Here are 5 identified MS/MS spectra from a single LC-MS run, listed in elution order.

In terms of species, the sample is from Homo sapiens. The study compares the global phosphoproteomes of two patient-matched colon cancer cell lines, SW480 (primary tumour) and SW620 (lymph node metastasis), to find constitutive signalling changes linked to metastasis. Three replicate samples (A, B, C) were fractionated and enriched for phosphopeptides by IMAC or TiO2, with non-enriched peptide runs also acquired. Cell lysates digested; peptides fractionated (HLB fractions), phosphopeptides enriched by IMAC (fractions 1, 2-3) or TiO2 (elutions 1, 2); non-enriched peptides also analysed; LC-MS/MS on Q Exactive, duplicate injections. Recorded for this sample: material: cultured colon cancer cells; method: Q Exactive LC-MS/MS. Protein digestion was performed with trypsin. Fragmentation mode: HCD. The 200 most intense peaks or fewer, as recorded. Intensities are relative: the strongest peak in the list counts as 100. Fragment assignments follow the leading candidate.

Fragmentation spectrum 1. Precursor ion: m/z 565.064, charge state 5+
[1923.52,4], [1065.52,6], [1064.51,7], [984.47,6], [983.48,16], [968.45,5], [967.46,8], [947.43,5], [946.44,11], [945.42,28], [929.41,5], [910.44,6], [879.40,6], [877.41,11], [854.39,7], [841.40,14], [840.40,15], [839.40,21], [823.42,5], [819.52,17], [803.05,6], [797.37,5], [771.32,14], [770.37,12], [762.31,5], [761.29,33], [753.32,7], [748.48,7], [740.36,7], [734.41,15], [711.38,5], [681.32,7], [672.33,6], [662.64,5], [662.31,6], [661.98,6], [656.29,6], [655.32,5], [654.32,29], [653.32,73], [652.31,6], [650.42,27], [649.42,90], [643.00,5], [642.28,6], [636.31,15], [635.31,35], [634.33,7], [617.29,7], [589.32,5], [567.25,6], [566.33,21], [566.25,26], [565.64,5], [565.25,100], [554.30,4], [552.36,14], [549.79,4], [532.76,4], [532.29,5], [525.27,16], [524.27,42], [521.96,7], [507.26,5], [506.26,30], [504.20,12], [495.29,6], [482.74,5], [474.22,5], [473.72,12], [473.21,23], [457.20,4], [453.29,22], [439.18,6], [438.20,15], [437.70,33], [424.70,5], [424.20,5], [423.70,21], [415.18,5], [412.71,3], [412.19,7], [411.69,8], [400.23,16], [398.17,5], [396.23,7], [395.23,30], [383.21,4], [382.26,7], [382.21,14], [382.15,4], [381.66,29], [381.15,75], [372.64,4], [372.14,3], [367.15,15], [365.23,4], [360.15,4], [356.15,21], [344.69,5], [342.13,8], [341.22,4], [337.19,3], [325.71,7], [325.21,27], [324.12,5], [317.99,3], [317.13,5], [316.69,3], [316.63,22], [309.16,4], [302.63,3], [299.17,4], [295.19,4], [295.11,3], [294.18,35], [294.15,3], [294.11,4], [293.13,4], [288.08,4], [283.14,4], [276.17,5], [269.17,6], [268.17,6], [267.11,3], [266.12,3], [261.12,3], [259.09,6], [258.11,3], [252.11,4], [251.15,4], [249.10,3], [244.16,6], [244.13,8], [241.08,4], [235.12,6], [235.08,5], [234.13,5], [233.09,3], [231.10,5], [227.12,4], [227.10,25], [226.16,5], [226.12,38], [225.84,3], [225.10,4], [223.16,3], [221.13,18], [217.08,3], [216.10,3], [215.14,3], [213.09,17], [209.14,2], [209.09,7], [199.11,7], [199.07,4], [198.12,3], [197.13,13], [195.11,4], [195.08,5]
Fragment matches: 294.18 -> y2+ | 395.23 -> y3+ | 524.27 -> y4+ | 653.32 -> y5+ | 839.40 -> y6+ | 910.44 -> y7+ | 967.46 -> y8+ | 1064.51 -> y9+ | 532.76 -> y9++ | 770.37 -> y20+++ | 288.08 -> b3+ | 642.28 -> b6+ | 771.32 -> b7+ | 879.40 -> b16++ | 276.17 -> y2-H2O+ | 506.26 -> y4-H2O+ | 635.31 -> y5-H2O+ | 411.69 -> y6-NH3++ | 398.17 -> b4-H2O+ | 753.32 -> b7-H2O+ | 226.12 -> PGA internal | 324.12 -> DEP-H2O internal | 342.13 -> DEP internal | 356.15 -> PEE internal | 227.12 -> PGA internal isotope | 295.19 -> y2+ isotope | 396.23 -> y3+ isotope | 412.19 -> y6-NH3++ isotope | 507.26 -> y4-H2O+ isotope | 525.27 -> y4+ isotope | 636.31 -> y5-H2O+ isotope | 654.32 -> y5+ isotope | 655.32 -> y5+ 2nd isotope | 840.40 -> y6+ isotope | 841.40 -> y6+ 2nd isotope | 968.45 -> y8+ isotope | 1065.52 -> y9+ isotope
Sequences that fit:
- DGDKPEETQGKAEKDEPGAWEETFK [99%]
PTMs: none
Stretches of unproven order: D1-D3, K4-P5, T8-E16, F24-K25

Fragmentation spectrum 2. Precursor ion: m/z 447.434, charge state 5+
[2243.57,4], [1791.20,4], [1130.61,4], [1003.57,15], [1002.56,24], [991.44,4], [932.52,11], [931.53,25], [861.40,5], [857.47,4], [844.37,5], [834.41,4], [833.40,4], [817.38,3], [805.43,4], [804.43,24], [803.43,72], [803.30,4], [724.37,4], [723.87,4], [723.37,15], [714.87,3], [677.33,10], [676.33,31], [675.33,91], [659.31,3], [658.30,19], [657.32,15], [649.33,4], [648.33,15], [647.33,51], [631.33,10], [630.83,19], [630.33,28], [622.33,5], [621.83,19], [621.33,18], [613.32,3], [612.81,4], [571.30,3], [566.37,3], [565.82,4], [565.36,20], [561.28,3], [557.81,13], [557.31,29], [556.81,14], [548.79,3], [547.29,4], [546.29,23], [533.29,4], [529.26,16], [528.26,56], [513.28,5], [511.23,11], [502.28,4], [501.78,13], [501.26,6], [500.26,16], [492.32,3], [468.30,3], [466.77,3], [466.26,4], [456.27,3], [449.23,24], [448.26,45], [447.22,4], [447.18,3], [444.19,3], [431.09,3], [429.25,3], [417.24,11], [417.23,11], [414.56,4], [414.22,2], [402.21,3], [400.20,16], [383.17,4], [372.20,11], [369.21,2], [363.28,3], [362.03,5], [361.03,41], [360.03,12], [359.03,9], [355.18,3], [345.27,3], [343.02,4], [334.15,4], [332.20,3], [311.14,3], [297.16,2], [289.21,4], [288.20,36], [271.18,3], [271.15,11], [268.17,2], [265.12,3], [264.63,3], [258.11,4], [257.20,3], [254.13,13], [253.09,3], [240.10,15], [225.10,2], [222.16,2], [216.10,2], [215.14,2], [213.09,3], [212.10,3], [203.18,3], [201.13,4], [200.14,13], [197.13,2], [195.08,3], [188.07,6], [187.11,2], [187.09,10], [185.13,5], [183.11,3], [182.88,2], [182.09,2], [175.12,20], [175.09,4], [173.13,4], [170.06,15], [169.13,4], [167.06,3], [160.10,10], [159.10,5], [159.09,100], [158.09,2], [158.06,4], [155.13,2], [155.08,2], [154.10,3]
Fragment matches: 175.12 -> y1+ | 288.20 -> y2+ | 417.24 -> y3+ | 546.29 -> y4+ | 675.33 -> y5+ | 803.43 -> y6+ | 402.21 -> y6++ | 931.53 -> y7+ | 466.26 -> y7++ | 1002.56 -> y8+ | 501.78 -> y8++ | 1130.61 -> y9+ | 565.82 -> y9++ | 630.33 -> y10++ | 723.37 -> y11++ | 513.28 -> b4+ | 158.09 -> y1-NH3+ | 271.18 -> y2-NH3+ | 657.32 -> y5-H2O+ | 658.30 -> y5-NH3+ | 556.81 -> y9-H2O++ | 557.31 -> y9-NH3++ | 621.33 -> y10-H2O++ | 621.83 -> y10-NH3++ | 714.87 -> y11-NH3++ | 200.14 -> a2+ | 240.10 -> EQ-H2O internal | 257.20 -> KK internal | 258.11 -> EQ internal | 271.15 -> NR internal | 334.15 -> FW internal | 400.20 -> NRE internal | 444.19 -> WEQ internal | 528.26 -> NREQ internal | 561.28 -> REQF internal | 159.09 -> imm W | 160.10 -> imm W isotope | 289.21 -> y2+ isotope | 502.28 -> y8++ isotope | 529.26 -> NREQ internal isotope | 547.29 -> y4+ isotope | 557.81 -> y9-NH3++ isotope | 622.33 -> y10-NH3++ isotope | 630.83 -> y10++ isotope | 676.33 -> y5+ isotope | 677.33 -> y5+ 2nd isotope | 723.87 -> y11++ isotope | 724.37 -> y11++ 2nd isotope | 804.43 -> y6+ isotope | 1003.57 -> y8+ isotope
Sequences that fit:
- INREQFWEQAKKEEELR [99%]
PTMs: none
Stretches of unproven order: I1-E4, Q5-F6

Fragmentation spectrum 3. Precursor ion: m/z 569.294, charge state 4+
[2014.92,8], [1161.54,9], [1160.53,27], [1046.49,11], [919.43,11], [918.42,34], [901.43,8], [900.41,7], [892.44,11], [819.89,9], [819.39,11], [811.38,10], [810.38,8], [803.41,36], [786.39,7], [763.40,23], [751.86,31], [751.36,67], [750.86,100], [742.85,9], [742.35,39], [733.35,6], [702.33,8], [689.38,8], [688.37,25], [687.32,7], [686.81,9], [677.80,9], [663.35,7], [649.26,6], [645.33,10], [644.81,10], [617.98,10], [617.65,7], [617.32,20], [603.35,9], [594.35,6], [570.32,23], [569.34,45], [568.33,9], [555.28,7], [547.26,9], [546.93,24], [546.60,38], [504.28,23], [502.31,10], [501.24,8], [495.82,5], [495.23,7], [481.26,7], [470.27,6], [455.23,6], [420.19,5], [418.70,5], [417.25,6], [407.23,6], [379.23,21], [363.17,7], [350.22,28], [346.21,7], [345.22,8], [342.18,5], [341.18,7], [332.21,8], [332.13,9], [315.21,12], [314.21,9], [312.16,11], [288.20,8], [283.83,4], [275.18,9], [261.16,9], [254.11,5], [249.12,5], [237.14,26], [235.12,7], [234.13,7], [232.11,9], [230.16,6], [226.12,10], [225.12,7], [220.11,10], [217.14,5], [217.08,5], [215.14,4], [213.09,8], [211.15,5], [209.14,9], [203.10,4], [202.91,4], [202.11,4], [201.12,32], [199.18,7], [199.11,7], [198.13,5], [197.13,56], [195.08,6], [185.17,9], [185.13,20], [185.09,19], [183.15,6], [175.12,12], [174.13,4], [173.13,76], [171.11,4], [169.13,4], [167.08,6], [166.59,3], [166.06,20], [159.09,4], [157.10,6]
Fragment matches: 346.21 -> y3+ | 502.31 -> y4+ | 688.37 -> y6+ | 803.41 -> y7+ | 918.42 -> y8+ | 1046.49 -> y9+ | 1160.53 -> y10+ | 644.81 -> y11++ | 702.33 -> y12++ | 750.86 -> y13++ | 819.39 -> y14++ | 546.60 -> y14+++ | 617.32 -> y16+++ | 225.12 -> b2+ | 312.16 -> b3+ | 786.39 -> y7-NH3+ | 900.41 -> y8-H2O+ | 742.35 -> y13-NH3++ | 810.38 -> y14-H2O++ | 407.23 -> b4-H2O+ | 197.13 -> a2+ | 314.21 -> LSI internal | 341.18 -> PDK internal | 350.22 -> LVH internal | 455.23 -> PDKN internal | 198.13 -> a2+ isotope | 546.93 -> y14+++ isotope | 617.65 -> y16+++ isotope | 617.98 -> y16+++ 2nd isotope | 689.38 -> y6+ isotope | 742.85 -> y13-NH3++ isotope | 751.36 -> y13++ isotope | 751.86 -> y13++ 2nd isotope | 819.89 -> y14++ isotope | 919.43 -> y8+ isotope | 1161.54 -> y10+ isotope
Sequences that fit:
- [-17.0265]-QLSILVHPDKNQDDADRAQK [99%]
PTMs: cyclisation to pyroglutamate on the N-terminus
Stretches of unproven order: Q1-L2, L5-V6, A15-D16, A18-K20

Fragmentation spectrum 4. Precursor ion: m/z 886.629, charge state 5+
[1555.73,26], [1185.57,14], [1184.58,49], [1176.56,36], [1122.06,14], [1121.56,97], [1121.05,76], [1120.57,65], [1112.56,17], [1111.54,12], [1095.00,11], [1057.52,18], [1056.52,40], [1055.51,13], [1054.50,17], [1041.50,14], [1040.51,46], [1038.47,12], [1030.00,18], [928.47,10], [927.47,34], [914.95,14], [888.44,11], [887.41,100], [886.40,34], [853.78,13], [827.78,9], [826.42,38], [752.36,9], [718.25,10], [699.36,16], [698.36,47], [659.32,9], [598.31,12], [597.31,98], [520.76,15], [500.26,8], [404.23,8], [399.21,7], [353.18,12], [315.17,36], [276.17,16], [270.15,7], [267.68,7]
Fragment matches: 399.21 -> y3+ | 500.26 -> y4+ | 597.31 -> y5+ | 698.36 -> y6+ | 826.42 -> y7+ | 927.47 -> y8+ | 1056.52 -> y9+ | 1184.58 -> y10+ | 1555.73 -> y13+ | 1120.57 -> y19++ | 315.17 -> b3+ | 1111.54 -> y19-H2O++ | 276.17 -> FK internal | 404.23 -> FKQ internal | 598.31 -> y5+ isotope | 699.36 -> y6+ isotope | 928.47 -> y8+ isotope | 1057.52 -> y9+ isotope | 1185.57 -> y10+ isotope
Sequences that fit:
- SQVAELNDDDKDDEIVFKQPISC[+57.0215]VKEEIQETQTPTHSR [90%]
PTMs: carbamidomethylation on C23
Stretches of unproven order: S1-V3, A4-Q19, P20-K25, E26-I28, H36-R38

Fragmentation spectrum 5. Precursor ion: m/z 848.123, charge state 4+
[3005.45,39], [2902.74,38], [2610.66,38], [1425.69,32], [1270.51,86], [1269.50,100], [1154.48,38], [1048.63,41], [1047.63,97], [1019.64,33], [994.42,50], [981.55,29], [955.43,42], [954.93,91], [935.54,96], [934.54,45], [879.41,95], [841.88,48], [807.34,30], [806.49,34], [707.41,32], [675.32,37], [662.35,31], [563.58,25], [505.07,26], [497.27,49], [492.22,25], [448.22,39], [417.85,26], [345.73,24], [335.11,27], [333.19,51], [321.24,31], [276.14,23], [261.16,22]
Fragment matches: 333.19 -> y2+ | 448.22 -> y3+ | 662.35 -> y5+ | 879.41 -> y7+ | 994.42 -> y8+ | 1154.48 -> y9+ | 1269.50 -> y10+ | 276.14 -> b2+ | 492.22 -> b4+ | 675.32 -> b12++ | 841.88 -> b15++ | 954.93 -> b17++ | 955.43 -> b17++ isotope | 1270.51 -> y10+ isotope
Sequences that fit:
- M[+15.9949]KSEPDKADPFSFEGPEIVDC[+57.0215]DGC[+57.0215]TIDWK [90%]
PTMs: oxidation on M1, carbamidomethylation on C21 and carbamidomethylation on C24
Stretches of unproven order: M1-K2, S3-E4, P5-S12, F13-G15, P16-E17, I18-V19, G23-C24, T25-I26, W28-K29